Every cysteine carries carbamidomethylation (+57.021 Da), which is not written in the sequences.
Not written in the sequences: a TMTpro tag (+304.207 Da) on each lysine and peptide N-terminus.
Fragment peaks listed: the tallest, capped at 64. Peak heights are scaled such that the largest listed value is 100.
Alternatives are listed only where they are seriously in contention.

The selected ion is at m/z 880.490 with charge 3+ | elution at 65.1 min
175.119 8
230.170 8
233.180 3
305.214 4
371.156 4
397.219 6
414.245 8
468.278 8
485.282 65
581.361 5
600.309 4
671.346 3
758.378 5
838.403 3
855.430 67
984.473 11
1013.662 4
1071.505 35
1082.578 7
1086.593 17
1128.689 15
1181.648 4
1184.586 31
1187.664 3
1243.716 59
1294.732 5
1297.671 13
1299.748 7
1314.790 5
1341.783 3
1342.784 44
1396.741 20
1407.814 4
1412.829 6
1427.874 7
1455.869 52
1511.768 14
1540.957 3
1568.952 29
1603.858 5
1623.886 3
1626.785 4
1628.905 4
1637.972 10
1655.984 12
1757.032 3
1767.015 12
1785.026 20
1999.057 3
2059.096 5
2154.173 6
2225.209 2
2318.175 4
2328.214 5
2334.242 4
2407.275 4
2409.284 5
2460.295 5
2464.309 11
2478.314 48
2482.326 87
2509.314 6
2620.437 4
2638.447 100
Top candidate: YIKDDVILSEPSADAPAAR
Confidence in the match: very high
Runners-up: -
Theoretical neutral mass: 2638.4463 Da; Bonds covered: 16 of 18; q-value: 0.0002; Protein: Integral membrane protein 2B (Itm2b, Q5XIE8); Residues: 93-111; Organism: Rattus norvegicus; Measured neutral mass: 2638.448 Da
Labelled peaks:
175.119 8 y1
230.170 8 unknown
233.180 3 unknown
305.214 4 tag ion
371.156 4 PSAD internal
397.219 6 y4-NH3
414.245 8 y4
468.278 8 b1
485.282 65 y5
581.361 5 b2
600.309 4 y6
671.346 3 y7
758.378 5 y8
838.403 3 y9-NH3
855.430 67 y9
984.473 11 y10
1013.662 4 b3
1071.505 35 y11
1082.578 7 unknown
1086.593 17 y18++
1128.689 15 b4
1181.648 4 unknown
1184.586 31 y12
1187.664 3 unknown
1243.716 59 b5
1294.732 5 unknown
1297.671 13 y13
1299.748 7 unknown
1314.790 5 a6
1341.783 3 unknown
1342.784 44 b6
1396.741 20 y14
1407.814 4 unknown
1412.829 6 unknown
1427.874 7 a7
1455.869 52 b7
1511.768 14 y15
1540.957 3 a8
1568.952 29 b8
1603.858 5 unknown
1623.886 3 unknown
1626.785 4 y16
1628.905 4 unknown
1637.972 10 b9-H2O
1655.984 12 b9
1757.032 3 a10
1767.015 12 b10-H2O
1785.026 20 b10
1999.057 3 unknown
2059.096 5 y17
2154.173 6 y18-H2O
2225.209 2 unknown
2318.175 4 unknown
2328.214 5 unknown
2334.242 4 unknown
2407.275 4 unknown
2409.284 5 unknown
2460.295 5 unknown
2464.309 11 unknown
2478.314 48 unknown
2482.326 87 unknown
2509.314 6 unknown
2620.437 4 unknown
2638.447 100 unknown

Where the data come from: Sample organism: Rattus norvegicus. Sample conditions: material: hippocampus; time: young adult (8 weeks old at start); tmt mix: ethanol gavage and water gavage rats; fraction: 24. Protease: trypsin. The mass spectrometer used for acquisition was Q Exactive HF.